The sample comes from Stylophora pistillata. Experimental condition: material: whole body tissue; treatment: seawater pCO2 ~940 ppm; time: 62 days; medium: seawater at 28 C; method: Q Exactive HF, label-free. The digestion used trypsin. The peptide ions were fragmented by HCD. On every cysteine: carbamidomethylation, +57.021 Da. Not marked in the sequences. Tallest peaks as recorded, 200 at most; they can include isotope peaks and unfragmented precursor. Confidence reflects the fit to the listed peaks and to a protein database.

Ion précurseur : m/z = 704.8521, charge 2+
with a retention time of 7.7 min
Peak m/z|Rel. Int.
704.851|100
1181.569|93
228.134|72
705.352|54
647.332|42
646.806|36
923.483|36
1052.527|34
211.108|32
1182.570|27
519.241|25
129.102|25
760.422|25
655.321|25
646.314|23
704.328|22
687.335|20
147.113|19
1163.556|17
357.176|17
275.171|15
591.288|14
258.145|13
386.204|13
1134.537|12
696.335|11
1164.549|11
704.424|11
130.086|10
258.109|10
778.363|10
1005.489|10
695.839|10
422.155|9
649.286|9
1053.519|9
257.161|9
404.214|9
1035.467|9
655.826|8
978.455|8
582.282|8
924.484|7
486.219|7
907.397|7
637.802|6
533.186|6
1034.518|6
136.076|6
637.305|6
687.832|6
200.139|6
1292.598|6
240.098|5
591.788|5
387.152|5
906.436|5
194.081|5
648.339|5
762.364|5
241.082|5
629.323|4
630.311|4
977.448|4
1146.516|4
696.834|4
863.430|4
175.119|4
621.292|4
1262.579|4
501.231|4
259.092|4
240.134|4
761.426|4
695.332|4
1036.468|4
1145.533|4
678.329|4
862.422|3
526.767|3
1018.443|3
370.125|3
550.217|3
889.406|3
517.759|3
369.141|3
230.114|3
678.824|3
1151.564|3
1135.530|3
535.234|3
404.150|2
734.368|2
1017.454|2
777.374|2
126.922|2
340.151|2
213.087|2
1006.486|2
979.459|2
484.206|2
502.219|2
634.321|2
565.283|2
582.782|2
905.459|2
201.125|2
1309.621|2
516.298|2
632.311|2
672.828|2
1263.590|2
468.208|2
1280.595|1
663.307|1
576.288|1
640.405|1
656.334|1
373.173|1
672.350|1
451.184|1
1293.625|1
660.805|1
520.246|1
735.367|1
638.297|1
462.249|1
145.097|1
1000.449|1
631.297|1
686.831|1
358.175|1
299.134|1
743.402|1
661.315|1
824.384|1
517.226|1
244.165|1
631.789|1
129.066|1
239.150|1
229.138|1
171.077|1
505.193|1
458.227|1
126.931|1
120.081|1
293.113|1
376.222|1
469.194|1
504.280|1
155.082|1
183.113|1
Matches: {"VQEEYIKDEQK": "99%"}
Mods: none | Elemental formula: C61H97N15O23 | Mass error: +1.0 ppm | Backbone bonds with an ion: 10 of 10 | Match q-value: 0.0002 | Protein: 26S proteasome regulatory subunit 6B (PSMC4, A0A2B4S655) | Precursor neutral mass: 1407.690 Da | Order not fixed by the main ion series: none
Peak identities:
mz,ion
704.851,prec^2+
1181.569,y(9)
228.134,b(2)
705.352,prec^2+ iso1
647.332,y(5)
646.806,y(10)-NH3^2+
923.483,y(7)
1052.527,y(8)
211.108,b(2)-NH3
1182.570,y(9) iso1
519.241,y(4)
129.102,y(1)-H2O
760.422,y(6)
655.321,y(10)^2+
646.314,y(10)-H2O^2+
147.113,y(1)
1163.556,y(9)-H2O
357.176,b(3)
275.171,y(2)
591.288,y(9)^2+
258.145,y(2)-NH3
386.204,y(3)-H2O
1134.537,b(9)
696.335,prec-NH3^2+
1164.549,y(9)-H2O iso1
130.086,y(1)-NH3
258.109,internal-QE
1005.489,b(8)
422.155,internal-EEY
649.286,b(5)
257.161,y(2)-H2O
404.214,y(3)
655.826,y(10)^2+ iso1
582.282,y(9)-H2O^2+
924.484,y(7) iso1
486.219,b(4)
1034.518,y(8)-H2O
136.076,Imm-Y
200.139,a(2)
1292.598,y(10)-NH3
240.098,internal-QE-H2O
591.788,y(9)^2+ iso1
387.152,internal-QEE
648.339,y(5) iso1
762.364,b(6)
241.082,internal-EE-H2O
629.323,y(5)-H2O
630.311,y(5)-NH3
696.834,prec-NH3^2+ iso1
621.292,a(5)
1262.579,b(10)
501.231,y(4)-H2O
259.092,internal-EE
761.426,y(6) iso1
526.767,y(8)^2+
550.217,internal-QEEY
517.759,y(8)-H2O^2+
369.141,internal-QEE-H2O
230.114,internal-QE-CO
734.368,a(6)
340.151,b(3)-NH3
1006.486,b(8) iso1
502.219,y(4)-NH3
582.782,y(9)-H2O^2+ iso1
1309.621,y(10)
1263.590,b(10) iso1
468.208,b(4)-H2O
373.173,internal-KDE
520.246,y(4) iso1
735.367,a(6) iso1
462.249,y(7)^2+
229.138,b(2) iso1
458.227,a(4)
293.113,internal-EY
469.194,b(4)-NH3